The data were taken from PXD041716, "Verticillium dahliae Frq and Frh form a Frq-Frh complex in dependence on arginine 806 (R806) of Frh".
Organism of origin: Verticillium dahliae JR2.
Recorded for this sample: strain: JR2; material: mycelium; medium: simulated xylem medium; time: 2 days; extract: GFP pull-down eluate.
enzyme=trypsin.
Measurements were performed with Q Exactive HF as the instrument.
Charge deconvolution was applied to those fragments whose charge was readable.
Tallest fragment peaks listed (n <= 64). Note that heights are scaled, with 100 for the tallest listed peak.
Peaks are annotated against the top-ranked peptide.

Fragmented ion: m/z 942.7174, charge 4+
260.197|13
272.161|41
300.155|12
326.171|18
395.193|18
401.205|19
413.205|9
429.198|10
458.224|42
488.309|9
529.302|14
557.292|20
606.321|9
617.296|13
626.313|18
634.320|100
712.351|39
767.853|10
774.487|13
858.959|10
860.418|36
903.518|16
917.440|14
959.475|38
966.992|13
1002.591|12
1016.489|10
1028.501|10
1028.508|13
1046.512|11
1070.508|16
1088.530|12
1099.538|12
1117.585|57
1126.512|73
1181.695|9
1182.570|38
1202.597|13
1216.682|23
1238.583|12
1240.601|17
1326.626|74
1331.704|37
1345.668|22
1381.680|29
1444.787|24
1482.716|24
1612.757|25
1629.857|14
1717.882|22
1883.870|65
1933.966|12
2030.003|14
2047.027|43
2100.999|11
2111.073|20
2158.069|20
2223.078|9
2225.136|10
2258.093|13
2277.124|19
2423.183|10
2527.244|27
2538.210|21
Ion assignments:
mz,ion
260.197,y2 +LK
488.309,y4 +DL
774.487,y6 +TK[Carbamidomethyl]
903.518,y7 +E
1002.591,y8 +V
1216.682,y10 +VD
1331.704,y11 +D
1444.787,y12 +L
1629.857,y14 +GQ
858.959,y15^2 +S
966.992,y17^2 +SE
2047.027,y18 +N
2423.183,y21 +FTQ
2538.210,y22 +D
634.320,b5
860.418,b7 +PE
959.475,b8 +V
1046.512,b9 +S
1345.668,b12 +ALD
2030.003,y18-NH3
2158.069,y19-NH3
2258.093,y20-H2O
617.296,b5-NH3
1028.508,b9-H2O
1099.538,b10-H2O
272.161,internal SAL
300.155,internal ALD
326.171,internal VPE
413.205,internal PEVS
429.198,internal DVDV
Peptide call: KDQYVPEVSALDFTQNSESGQLDVDVETK[Carbamidomethyl]DLLK
Estimated confidence: moderate